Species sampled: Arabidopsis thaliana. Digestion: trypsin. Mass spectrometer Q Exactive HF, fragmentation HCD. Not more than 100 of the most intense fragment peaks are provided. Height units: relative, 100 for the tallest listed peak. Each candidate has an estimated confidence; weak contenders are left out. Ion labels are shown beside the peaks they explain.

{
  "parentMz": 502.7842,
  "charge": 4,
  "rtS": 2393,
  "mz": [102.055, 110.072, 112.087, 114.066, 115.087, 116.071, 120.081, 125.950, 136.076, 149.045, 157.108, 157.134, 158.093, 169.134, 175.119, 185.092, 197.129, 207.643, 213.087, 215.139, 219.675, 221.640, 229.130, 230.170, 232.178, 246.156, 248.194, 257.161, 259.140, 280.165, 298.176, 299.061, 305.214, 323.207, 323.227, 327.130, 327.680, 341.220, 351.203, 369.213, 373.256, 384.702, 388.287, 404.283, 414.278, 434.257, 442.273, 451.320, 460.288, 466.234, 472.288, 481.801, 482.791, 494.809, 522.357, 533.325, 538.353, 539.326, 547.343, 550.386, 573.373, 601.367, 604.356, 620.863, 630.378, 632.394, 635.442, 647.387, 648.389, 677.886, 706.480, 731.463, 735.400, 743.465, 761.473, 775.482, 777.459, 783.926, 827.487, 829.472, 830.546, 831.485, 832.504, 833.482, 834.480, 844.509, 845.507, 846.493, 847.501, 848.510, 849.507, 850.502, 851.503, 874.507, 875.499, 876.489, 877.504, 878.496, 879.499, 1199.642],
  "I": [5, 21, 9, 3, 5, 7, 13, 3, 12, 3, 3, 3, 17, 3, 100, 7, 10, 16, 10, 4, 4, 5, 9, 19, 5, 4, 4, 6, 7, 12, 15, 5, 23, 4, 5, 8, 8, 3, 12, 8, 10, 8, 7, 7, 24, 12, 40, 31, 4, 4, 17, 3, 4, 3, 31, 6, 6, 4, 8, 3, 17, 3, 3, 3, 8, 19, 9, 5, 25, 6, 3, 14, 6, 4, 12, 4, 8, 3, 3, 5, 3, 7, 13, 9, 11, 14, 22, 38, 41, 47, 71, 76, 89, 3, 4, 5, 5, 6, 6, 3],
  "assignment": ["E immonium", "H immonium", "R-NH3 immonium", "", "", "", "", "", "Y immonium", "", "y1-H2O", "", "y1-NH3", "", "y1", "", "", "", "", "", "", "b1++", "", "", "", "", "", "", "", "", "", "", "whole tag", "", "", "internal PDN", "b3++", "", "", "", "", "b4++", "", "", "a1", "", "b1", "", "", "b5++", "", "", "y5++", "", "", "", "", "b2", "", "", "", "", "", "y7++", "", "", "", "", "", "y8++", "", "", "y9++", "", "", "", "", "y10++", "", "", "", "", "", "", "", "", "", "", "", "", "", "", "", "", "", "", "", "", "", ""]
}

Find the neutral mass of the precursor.
2007.108 Da, calculated as (m/z − 1.00728) × 4.

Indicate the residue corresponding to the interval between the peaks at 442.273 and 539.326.
Gap: 97.053 | Match: proline (P) | Residue mass: 97.053

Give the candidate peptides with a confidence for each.
[TMTpro]-HPDNYIEIK[TMTpro]DR (prob. 0.95)

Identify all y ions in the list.
y1, y5, y7, y8, y9 and y10.

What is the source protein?
Acetate/butyrate--CoA ligase AAE7, peroxisomal (AAE7, Q8VZF1), residues 443 to 453; the same sequence is also encoded elsewhere (other genes: 2).

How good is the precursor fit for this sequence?
Error in ppm: +2.1 (calculated m/z 502.7831).

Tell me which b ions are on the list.
b1, b2, b3, b4 and b5.